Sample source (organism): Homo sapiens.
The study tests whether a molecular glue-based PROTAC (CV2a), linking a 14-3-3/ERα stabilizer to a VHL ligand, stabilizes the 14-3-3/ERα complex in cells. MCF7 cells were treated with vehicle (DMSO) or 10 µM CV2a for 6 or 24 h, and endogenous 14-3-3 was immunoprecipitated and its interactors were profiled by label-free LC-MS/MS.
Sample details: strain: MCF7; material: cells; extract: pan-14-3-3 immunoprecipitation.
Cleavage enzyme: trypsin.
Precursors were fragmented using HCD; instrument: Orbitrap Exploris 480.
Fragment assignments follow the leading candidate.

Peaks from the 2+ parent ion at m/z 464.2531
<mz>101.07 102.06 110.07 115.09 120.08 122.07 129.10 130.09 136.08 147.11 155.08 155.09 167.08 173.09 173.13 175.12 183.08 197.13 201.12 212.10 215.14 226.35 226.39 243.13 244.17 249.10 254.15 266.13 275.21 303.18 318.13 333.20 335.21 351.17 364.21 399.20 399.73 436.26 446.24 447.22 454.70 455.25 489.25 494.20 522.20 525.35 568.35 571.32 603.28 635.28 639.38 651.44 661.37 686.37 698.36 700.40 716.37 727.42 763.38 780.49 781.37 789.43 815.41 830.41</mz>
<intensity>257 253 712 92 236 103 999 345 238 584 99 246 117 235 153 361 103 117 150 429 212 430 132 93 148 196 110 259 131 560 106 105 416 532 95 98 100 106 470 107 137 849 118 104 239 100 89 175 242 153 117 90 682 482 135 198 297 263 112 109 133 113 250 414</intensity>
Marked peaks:
mz,ion
129.10,y1-H2O+
455.25,parent-H2O++
110.07,immonium H
147.11,y1+
130.09,y1-NH3+
727.42,y6+
102.06,a1+
522.20,b5-H2O+
173.09,a2+
635.28,b6-H2O+
275.21,y2+
763.38,b7-H2O+
183.08,b2-H2O+
399.73,y7++
525.35,y4+
364.21,y6++
What it could be:
  EASDHLKK (prob. 90%)
Modified residues: none | Error: +10.2 ppm | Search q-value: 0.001 | Source protein: Unconventional myosin-Vc (MYO5C, Q9NQX4) | Neutral mass: 926.492 Da | Cleavage: one end was not made by the enzyme | Order taken from the database: S3-D4, H5-L6